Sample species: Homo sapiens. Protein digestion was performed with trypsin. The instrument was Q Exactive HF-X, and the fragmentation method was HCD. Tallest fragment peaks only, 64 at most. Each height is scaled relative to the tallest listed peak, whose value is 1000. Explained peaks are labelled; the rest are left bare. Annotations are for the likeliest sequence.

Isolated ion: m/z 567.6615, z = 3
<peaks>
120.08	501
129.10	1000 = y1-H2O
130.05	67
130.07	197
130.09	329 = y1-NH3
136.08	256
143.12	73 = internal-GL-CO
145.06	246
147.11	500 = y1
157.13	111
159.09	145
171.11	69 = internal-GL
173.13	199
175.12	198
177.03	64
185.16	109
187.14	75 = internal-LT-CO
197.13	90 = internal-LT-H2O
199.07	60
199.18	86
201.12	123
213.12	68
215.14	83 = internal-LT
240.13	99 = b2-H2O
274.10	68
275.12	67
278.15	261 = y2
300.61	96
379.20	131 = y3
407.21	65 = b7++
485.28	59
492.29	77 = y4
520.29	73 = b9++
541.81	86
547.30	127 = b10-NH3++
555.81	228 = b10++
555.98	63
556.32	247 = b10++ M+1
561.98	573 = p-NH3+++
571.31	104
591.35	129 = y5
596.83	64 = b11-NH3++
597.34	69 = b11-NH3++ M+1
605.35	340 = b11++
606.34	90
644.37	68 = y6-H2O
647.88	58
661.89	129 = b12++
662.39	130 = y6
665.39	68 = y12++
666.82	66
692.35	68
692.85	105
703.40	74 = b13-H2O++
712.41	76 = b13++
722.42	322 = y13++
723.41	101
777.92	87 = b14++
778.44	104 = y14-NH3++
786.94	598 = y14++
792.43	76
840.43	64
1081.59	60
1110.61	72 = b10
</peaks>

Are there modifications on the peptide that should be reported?
Modifications to report: none.

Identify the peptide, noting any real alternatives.
1. KENGLRDILAVLTMK (firm, 99%)